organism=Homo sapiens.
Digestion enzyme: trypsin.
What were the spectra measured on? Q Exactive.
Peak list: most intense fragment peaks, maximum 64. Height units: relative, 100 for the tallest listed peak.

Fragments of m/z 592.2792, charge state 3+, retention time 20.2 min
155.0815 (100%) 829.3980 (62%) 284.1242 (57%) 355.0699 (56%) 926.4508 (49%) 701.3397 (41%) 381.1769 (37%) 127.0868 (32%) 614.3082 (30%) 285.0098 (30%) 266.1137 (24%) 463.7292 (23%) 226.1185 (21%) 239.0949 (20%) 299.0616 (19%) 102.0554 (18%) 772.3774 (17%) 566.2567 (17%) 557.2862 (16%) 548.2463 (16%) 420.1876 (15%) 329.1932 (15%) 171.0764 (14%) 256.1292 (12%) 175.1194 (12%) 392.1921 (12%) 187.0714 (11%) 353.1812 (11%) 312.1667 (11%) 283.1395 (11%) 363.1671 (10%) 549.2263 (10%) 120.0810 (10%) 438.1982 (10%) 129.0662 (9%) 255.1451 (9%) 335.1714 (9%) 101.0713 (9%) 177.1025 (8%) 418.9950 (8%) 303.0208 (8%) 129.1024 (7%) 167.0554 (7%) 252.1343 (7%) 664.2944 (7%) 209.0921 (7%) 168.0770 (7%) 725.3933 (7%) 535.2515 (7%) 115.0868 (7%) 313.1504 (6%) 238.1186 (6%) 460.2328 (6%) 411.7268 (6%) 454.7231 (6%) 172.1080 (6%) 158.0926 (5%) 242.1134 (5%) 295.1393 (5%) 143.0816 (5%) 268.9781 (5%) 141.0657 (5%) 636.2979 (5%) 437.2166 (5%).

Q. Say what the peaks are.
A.
175.1194,y1
329.1932,y3
460.2328,y4
557.2862,y5
614.3082,y6
701.3397,y7
772.3774,y8
829.3980,y9
926.4508,y10
463.7292,y10²⁺
283.1395,b3
437.2166,b5
566.2567,b6
312.1667,y3-NH3
454.7231,y10-H2O²⁺
168.0770,b2-H2O
266.1137,b3-NH3
363.1671,b4-NH3
420.1876,b5-NH3
548.2463,b6-H2O
549.2263,b6-NH3
101.0713,a1
158.0926,a2
255.1451,a3
127.0868,int GP-CO
129.0662,int GA
155.0815,int GP
187.0714,int GE
226.1185,int PGA
242.1134,int SGP
252.1343,int GPP
284.1242,int PGE
313.1504,int PGAS
381.1769,int PPGE
438.1982,int PGEPG
535.2515,int PPGEPG
102.0554,imm. E

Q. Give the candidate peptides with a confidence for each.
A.
1. QGPPGEPGEPGASGPMGPR [confident, 99%]

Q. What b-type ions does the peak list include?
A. b3, b5 and b6.

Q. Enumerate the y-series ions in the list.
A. y1, y3, y4, y5, y6, y7, y8, y9 and y10.